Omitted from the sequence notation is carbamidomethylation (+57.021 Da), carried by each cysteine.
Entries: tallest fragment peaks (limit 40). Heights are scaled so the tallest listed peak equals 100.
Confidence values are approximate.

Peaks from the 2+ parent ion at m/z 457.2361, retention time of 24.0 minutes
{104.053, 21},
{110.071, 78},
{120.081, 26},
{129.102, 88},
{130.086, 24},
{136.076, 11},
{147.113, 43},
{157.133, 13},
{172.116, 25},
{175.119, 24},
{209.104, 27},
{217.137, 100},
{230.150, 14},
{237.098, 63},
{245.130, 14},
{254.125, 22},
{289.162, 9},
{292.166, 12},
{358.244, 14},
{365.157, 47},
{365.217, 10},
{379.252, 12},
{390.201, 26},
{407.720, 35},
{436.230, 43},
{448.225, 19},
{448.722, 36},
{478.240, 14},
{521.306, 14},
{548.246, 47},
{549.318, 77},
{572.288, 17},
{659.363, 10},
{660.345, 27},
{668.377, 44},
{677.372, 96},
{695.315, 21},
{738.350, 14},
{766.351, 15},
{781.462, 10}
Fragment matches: 175.119 (y1 +R), 289.162 (y2 +N), 436.230 (y3 +F), 549.318 (y4 +I), 677.372 (y5 +Q), 407.720 (y6^2 +H), 237.098 (b2 +(ac)-GH), 365.157 (b3 +Q), 478.240 (b4 +I), 660.345 (y5-NH3), 209.104 (a2), 448.722 (precursor-NH3^2), 110.071 (imm. H), 120.081 (imm. F)
Top hit: (ac)-GHQIFNR, probability 0.85; or anything else, probability 0.15
Matched intensity: 48% | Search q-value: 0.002 | Observed mass: 912.458 Da | Stretches of unproven order: none

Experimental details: Sample conditions: run type: standard; material: synthetic tryptic peptide pool. MS instrument: Orbitrap Fusion ETD | fragmentation: HCD. Source: synthetic peptides.